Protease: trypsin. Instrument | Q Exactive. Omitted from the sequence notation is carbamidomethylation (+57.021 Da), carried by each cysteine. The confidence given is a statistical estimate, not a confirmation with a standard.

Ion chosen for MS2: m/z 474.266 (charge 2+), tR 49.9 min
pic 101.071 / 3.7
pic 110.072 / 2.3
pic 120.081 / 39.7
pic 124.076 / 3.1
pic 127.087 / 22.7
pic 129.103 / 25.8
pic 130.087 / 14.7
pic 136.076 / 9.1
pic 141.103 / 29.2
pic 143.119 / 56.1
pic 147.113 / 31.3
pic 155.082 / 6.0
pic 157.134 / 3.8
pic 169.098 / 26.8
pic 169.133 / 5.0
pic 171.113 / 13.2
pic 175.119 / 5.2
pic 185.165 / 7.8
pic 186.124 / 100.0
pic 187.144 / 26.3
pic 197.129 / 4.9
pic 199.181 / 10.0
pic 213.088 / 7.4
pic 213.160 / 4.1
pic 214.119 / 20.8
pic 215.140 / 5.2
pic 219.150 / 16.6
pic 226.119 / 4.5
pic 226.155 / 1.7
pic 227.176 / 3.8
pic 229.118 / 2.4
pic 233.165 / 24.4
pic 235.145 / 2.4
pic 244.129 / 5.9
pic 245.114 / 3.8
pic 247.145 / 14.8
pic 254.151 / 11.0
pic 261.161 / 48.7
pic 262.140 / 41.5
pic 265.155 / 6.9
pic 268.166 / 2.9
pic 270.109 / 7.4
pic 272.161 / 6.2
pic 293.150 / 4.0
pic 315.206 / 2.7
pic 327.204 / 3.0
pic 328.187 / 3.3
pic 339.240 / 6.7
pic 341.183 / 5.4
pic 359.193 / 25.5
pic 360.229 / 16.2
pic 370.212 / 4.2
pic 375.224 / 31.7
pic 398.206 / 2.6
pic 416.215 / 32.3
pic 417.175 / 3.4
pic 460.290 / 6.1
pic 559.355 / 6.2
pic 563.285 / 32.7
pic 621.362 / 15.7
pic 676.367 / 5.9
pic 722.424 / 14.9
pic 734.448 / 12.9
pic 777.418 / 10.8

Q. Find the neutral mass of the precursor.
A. Subtract 1.00728 from the m/z and multiply the result by 2: 946.517 Da.

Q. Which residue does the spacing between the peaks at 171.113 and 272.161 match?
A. The gap is 101.048, which matches threonine (T), residue mass 101.048.

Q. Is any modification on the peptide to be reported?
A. Nope.

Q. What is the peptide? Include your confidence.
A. GLTIFGPDK, 99%

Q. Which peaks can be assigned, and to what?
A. 143.119 -> a2, 262.140 -> y2, 120.081 -> imm(F), 563.285 -> y5, 416.215 -> y4, 147.113 -> y1, 129.103 -> y1-H2O, 359.193 -> y3, 130.087 -> y1-NH3, 171.113 -> b2, 254.151 -> b3-H2O, 777.418 -> y7, 270.109 -> int. GPD, 272.161 -> b3, 244.129 -> y2-H2O, 676.367 -> y6, 341.183 -> y3-H2O, 245.114 -> y2-NH3, 417.175 -> int. FGPD, 398.206 -> y4-H2O
Probably mixed in: NVIFVIDK, charge 2, m/z 474.28; its peaks: 214.119 -> b2, 327.204 -> b3, 375.224 -> y3, 621.362 -> y5, 734.448 -> y6